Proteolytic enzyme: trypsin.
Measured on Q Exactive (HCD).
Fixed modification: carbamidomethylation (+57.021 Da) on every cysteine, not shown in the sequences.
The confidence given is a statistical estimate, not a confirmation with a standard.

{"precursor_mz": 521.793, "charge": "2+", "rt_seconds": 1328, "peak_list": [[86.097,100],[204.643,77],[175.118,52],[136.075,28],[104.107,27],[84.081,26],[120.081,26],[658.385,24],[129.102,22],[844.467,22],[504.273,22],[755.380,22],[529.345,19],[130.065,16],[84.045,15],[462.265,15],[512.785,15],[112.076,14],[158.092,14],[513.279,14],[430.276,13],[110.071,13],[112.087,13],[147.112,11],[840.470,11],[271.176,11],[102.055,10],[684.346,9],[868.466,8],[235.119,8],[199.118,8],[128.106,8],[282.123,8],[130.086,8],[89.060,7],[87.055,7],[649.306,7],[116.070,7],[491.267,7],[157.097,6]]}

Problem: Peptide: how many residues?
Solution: Residue count: 8.

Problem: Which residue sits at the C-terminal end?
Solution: It is arginine (R).

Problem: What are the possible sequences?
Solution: (ac)-RWEVAALR
How sure: probable, 85%

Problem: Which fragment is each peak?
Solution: Imm-E-H2O (84.045) | Imm-L/I (86.097) | Imm-E (102.055) | Imm-R-NH3 (112.087) | y1-NH3 (158.092) | y1 (175.118) | b1 (199.118) | y2-NH3 (271.176) | y4 (430.276) | parent-H2O++ (512.785) | parent-NH3++ (513.279) | y5 (529.345) | y6 (658.385) | b5 (684.346) | b6 (755.380) | a7 (840.470) | y7 (844.467) | b7 (868.466)

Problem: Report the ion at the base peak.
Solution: The peak at m/z 86.097 belongs to Imm-L/I, i.e. the immonium ion of leucine or isoleucine.

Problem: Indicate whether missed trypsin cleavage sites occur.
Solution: Missed after R1; count 1.